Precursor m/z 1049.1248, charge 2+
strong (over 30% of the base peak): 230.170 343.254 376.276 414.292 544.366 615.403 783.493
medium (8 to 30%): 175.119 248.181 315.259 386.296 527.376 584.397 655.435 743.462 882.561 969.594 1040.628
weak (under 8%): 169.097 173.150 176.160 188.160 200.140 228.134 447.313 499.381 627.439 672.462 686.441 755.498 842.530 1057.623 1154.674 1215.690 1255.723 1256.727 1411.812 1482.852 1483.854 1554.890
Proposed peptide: [TMT6plex]-LALGAQVSANTVGAAPAK[TMT6plex] (very high, 99%)
Molecular formula: C87[13C]8H163N23[15N]2O27 | Observed mass: 2096.235 Da
Assigned peaks: 376.276 (y1), 447.313 (y2), 544.366 (y3), 615.403 (y4), 686.441 (y5), 743.462 (y6), 842.530 (y7), 1057.623 (y9), 1215.690 (y11), 343.254 (b1), 414.292 (b2), 527.376 (b3), 584.397 (b4), 655.435 (b5), 783.493 (b6), 882.561 (b7), 969.594 (b8), 1040.628 (b9), 1154.674 (b10), 1255.723 (b11), 1411.812 (b13), 1482.852 (b14), 315.259 (a1), 386.296 (a2), 499.381 (a3), 627.439 (a5), 755.498 (a6), 169.097 (int(AP)), 200.140 (int(QV-CO)), 228.134 (int(QV)), 230.170 (cleaved tag), 1256.727 (b11 iso1), 1483.854 (b14 iso1)

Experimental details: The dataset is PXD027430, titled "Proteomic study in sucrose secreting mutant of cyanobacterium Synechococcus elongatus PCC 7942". This one is from Synechococcus elongatus PCC 7942 = FACHB-805. Proteomic analysis of a Synechococcus elongatus PCC 7942 strain engineered for inducible sucrose secretion, to see how sucrose export changes the proteome. Samples were TMT-labelled and pooled, so the single run holds several conditions mixed together. Protein pellets digested with trypsin in ammonium bicarbonate/trifluoroethanol after TCEP/iodoacetamide; C18 StageTip cleanup; TMT labelling, pooled, SepPak cleanup; nanoLC C18 125 min gradient; Q Exactive HF-X, top-10 HCD. The sample: strain: PCC 7942. The sample was digested using trypsin.